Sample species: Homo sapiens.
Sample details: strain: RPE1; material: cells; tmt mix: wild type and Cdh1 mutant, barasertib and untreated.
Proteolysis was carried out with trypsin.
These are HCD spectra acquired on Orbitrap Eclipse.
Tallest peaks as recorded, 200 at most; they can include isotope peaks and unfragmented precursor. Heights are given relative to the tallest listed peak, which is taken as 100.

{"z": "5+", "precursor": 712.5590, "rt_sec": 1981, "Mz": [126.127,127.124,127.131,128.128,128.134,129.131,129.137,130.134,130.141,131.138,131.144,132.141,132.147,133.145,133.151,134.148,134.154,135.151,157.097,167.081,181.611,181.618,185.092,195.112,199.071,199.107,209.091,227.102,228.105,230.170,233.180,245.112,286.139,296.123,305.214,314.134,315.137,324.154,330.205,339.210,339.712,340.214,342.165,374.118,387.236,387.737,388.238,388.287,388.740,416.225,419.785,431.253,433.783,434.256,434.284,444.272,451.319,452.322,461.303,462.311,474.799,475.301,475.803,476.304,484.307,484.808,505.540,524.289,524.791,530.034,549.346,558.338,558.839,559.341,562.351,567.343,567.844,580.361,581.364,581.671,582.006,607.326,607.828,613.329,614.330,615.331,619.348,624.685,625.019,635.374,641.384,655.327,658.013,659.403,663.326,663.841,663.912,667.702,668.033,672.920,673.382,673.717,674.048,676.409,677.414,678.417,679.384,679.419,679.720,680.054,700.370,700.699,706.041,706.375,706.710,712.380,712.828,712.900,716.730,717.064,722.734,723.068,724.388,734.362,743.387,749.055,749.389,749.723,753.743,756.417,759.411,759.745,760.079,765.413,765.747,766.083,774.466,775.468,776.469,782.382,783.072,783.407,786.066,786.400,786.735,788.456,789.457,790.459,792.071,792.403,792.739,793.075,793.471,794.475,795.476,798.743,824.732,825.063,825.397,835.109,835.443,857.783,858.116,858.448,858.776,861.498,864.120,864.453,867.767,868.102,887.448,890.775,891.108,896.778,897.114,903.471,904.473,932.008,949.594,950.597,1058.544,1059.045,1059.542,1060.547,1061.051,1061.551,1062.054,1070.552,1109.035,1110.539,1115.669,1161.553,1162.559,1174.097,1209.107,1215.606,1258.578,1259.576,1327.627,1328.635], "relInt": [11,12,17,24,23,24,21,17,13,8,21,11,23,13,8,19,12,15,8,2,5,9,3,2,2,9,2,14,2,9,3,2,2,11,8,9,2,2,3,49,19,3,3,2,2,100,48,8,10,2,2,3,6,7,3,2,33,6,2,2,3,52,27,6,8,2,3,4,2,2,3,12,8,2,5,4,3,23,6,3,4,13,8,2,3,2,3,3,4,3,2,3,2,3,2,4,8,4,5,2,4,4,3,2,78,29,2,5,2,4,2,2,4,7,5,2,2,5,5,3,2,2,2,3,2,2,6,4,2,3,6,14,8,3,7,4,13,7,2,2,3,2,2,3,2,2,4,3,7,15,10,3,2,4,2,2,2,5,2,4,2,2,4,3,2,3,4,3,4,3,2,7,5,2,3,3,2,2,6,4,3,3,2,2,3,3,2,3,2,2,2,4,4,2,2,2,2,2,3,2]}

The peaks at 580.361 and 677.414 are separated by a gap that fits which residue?
The observed gap, 97.053, agrees with the residue mass of proline (P), 97.053.

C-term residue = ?
K (lysine).

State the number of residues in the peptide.
Residues: 19.

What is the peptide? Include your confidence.
[TMTpro]-EK[TMTpro]T[Phospho]PS[Phospho]PK[TMTpro]EEDEEPESPPEK[TMTpro]
Confidence in the match: 98%

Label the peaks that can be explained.
126.127 (reporter ion), 127.124 (reporter ion), 127.131 (reporter ion), 128.128 (reporter ion), 128.134 (reporter ion), 129.131 (reporter ion), 129.137 (reporter ion), 130.134 (reporter ion), 130.141 (reporter ion), 131.138 (reporter ion), 131.144 (reporter ion), 132.141 (reporter ion), 132.147 (reporter ion), 133.145 (reporter ion), 133.151 (reporter ion), 134.148 (reporter ion), 134.154 (reporter ion), 135.151 (reporter ion), 157.097 (SP-28 internal), 167.081 (SP-18 internal), 185.092 (SP internal), 195.112 (PP internal), 199.107 (EP-28 internal), 209.091 (EP-18 internal), 227.102 (EP internal), 228.105 (EP internal isotope), 296.123 (PES-18 internal), 305.214 (intact tag), 314.134 (PES internal), 315.137 (PES internal isotope), 324.154 (PPE internal), 330.205 (y3-18(2+)), 339.210 (y3(2+)), 339.712 (y3(2+) isotope), 340.214 (y3(2+) 2nd isotope), 374.118 (EED internal), 387.737 (y4(2+)), 388.238 (y4(2+) isotope), 388.740 (y4(2+) 2nd isotope), 431.253 (y5(2+)), 433.783 (b2(2+)), 434.256 (b1), 434.284 (b2(2+) isotope), 451.319 (y1), 452.322 (y1 isotope), 475.301 (b3-98(2+)), 475.803 (b3-98(2+) isotope), 476.304 (b3-98(2+) 2nd isotope), 524.289 (b3(2+)), 524.791 (b3(2+) isotope), 562.351 (y2-18), 580.361 (y2), 581.364 (y2 isotope), 607.326 (b5-98(2+)), 607.828 (b5-98(2+) isotope), 614.330 (b7(3+)), 659.403 (y3-18), 677.414 (y3), 678.417 (y3 isotope), 679.419 (y3 2nd isotope), 774.466 (y4), 775.468 (y4 isotope), 776.469 (y4 2nd isotope), 824.732 (b12(3+)), 861.498 (y5), 903.471 (PK[TMTpro]EED internal), 904.473 (PK[TMTpro]EED internal isotope), 949.594 (b3-98), 950.597 (b3-98 isotope)

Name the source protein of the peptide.
Nuclear ubiquitous casein and cyclin-dependent kinase substrate 1 (NUCKS1, Q9H1E3), residues 200 to 218.

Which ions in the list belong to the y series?
y1, y2, y3, y4 and y5.

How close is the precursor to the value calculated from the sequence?
The deviation from the calculated m/z of 712.5587 is +0.4 ppm.